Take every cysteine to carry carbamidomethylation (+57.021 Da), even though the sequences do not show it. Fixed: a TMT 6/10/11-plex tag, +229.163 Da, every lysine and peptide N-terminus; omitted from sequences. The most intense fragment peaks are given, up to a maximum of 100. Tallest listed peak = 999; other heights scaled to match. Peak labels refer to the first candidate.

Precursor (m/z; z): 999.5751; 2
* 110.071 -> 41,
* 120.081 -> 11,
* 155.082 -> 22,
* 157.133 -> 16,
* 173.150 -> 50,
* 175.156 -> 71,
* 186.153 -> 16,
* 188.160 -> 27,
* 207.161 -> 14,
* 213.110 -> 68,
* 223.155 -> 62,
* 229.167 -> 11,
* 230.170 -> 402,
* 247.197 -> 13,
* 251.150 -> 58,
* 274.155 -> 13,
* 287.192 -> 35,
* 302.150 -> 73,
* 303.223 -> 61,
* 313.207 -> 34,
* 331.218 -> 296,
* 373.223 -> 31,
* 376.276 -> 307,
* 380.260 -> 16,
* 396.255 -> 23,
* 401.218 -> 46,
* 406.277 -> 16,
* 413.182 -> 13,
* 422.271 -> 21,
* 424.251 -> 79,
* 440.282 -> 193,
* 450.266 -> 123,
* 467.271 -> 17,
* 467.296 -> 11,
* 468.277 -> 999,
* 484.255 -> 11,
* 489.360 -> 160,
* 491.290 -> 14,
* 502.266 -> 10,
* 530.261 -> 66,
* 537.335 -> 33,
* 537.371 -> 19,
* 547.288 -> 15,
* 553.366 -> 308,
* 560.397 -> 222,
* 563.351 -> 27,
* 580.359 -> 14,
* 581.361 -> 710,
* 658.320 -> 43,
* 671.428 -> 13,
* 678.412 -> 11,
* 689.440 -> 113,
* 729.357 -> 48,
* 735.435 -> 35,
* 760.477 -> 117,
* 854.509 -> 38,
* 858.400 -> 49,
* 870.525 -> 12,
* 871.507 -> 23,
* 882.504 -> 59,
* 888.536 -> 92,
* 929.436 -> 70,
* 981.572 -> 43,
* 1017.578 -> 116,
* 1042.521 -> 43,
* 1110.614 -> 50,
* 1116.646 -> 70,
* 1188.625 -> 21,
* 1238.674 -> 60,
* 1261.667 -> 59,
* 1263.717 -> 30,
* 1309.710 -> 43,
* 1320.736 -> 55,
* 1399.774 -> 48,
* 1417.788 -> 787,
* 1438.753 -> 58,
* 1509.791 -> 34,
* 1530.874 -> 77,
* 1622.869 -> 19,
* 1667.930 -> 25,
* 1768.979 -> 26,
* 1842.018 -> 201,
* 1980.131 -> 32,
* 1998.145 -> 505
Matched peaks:
y1 +K	376.276
y2 +L	489.360
y3 +A	560.397
y4 +E	689.440
y5 +A	760.477
y6 +Q	888.536
y7 +E	1017.578
y8 +V	1116.646
y9 +F	1263.717
y10 +G	1320.736
y11 +P	1417.788
y12 +L	1530.874
y13 +H	1667.930
b1 +T	331.218
b2 +H	468.277
b3 +L	581.361
b4 +P	678.412
b5 +G	735.435
b6 +F	882.504
b7 +V	981.572
b7(2+)	491.290
b8 +E	1110.614
b9 +Q	1238.674
b10 +A	1309.710
b11 +E	1438.753
b12 +A	1509.791
b13 +L	1622.869
y4-H2O	671.428
y6-H2O	870.525
y6-NH3	871.507
y11-H2O	1399.774
b2-H2O	450.266
b3-H2O	563.351
a1	303.223
a2	440.282
a3	553.366
a6	854.509
prec	1998.145
internal-PG	155.082
internal-HL-CO	223.155
internal-HL	251.150
internal-PGF	302.150
internal-PGFV	401.218
internal-PGFVE	530.261
internal-PGFVEQ	658.320
immonium H	110.071
immonium F	120.081
intact tag	230.170
Possible peptides: {"THLPGFVEQAEALK": "very strong"}
Molecular formula: C86[13C]8H150N20[15N]2O25 | Monoisotopic mass: 1997.1352 Da | Error: +0.2 ppm | Share of listed intensity explained: 84% | Backbone bonds with an ion: 13 of 13 | Measured neutral mass: 1997.136 Da | Order not fixed by the main ion series: none

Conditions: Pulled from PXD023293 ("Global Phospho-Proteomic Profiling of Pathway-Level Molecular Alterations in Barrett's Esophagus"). The sample was obtained from Homo sapiens. Sample details: material: esophageal biopsy; multiplexed: Barrett's esophagus, paired adjacent normal and non-Barrett's control biopsies. Proteins were cut into peptides with trypsin. The instrument was Q Exactive HF-X. Fragments with a clear isotope pattern were recalculated as singly charged ions.